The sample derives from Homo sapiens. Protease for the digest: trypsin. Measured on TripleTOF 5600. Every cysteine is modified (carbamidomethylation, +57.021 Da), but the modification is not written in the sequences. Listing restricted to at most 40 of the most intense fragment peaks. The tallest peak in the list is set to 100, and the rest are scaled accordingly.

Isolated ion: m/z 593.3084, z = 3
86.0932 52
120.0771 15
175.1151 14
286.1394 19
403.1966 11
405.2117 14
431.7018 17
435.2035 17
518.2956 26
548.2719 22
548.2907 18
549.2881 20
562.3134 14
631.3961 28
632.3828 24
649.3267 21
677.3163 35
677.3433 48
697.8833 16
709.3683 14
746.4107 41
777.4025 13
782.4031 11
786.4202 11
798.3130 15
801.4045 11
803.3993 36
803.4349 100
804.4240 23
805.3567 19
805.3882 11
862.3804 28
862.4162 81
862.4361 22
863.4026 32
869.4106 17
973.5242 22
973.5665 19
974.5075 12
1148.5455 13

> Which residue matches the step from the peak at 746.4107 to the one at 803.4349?
Observed 57.0242, residue mass 57.0215, matched to glycine (G).

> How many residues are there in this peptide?
Its length is 15 residues.

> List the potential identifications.
  RYDLEQGLGDLLTER (99%)

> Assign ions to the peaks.
y3 405.2117
y4 518.2956
y6 746.4107
y7 803.4349
y9 973.5242
b3 435.2035
b4 548.2907
b5 677.3163
b6 805.3882
b6²⁺ 403.1966
b7 862.4162
b7²⁺ 431.7018
int. LGD 286.1394

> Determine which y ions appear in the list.
y3, y4, y6, y7 and y9.

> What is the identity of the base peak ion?
m/z 803.4349 is y7: the last 7 residues (GDLLTER), charge 1+.